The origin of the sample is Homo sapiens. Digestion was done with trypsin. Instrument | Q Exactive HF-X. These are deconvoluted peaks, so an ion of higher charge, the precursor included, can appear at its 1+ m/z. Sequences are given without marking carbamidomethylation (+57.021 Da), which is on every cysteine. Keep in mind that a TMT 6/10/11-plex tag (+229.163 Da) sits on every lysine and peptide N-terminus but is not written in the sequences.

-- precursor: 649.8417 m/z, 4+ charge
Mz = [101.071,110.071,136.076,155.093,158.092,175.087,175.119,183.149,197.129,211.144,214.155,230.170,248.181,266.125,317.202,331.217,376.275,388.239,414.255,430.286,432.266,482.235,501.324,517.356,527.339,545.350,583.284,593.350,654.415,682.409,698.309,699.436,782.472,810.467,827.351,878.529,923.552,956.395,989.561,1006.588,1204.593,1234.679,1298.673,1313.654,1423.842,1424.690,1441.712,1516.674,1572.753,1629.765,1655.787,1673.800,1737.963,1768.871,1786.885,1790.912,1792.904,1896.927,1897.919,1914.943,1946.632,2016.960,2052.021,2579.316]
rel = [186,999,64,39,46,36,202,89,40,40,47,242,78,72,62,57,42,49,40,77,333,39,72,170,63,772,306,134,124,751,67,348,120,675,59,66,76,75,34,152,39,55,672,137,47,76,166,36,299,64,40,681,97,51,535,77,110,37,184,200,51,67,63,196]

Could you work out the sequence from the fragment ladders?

Since the precursor at m/z 649.8417 has charge 4+, its neutral mass is 2595.338 Da.

The y ions, taken from the C-terminus, build up from water plus a proton (19.018):
y1 175.119: +156.101 = R
y? 482.235: +307.116 = possibly C(+57.02) + F (order not shown)
y? 583.284: +101.049 = T
y? 698.309: +115.025 = D
y? 827.351: +129.042 = E
y? 956.395: +129.044 = E
y? 1313.654: +357.259 = K(+229.16)
y? 1441.712: +128.058 = Q
y? 1572.753: +131.041 = M
y? 1673.800: +101.047 = T
y? 1786.885: +113.085 = L/I
y? 1914.943: +128.058 = Q
Spacing between the final y ion and MH+: 681.40 = residues left unassigned

The b series goes from the N-terminus, and its starting value is a proton (1.007):
b1 331.217: +330.210 = T with the terminal +229.16
b2 432.266: +101.049 = T
b3 545.350: +113.084 = L/I
b4 682.409: +137.059 = H
b5 810.467: +128.058 = Q
b6 923.552: +113.085 = L/I

That gives TTLHQLTMQKEEDT[307.116]R; these steps do not settle the rest. Each L may be isoleucine.

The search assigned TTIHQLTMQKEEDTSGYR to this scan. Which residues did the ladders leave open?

307.116 = SGY (calculated 307.117)
Whole peptide: calculated 2595.337 Da, measured 2595.338.

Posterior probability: 0.99
Fragment assignments:
101.071  imm Q
110.071  imm H
136.076  imm Y
158.092  y1-17
175.119  y1
230.170  intact tag
266.125  internal HQ
331.217  b1
414.255  b2-18
432.266  b2
482.235  y4
517.356  a3
527.339  b3-18
545.350  b3
583.284  y5
654.415  a4
682.409  b4
698.309  y6
782.472  a5
810.467  b5
827.351  y7
923.552  b6
956.395  y8
1006.588  b7-18
1298.673  precursor^2
1313.654  y9
1424.690  y10-17
1441.712  y10
1572.753  y11
1655.787  y12-18
1673.800  y12
1768.871  y13-18
1786.885  y13
1896.927  y14-18
1897.919  y14-17
1914.943  y14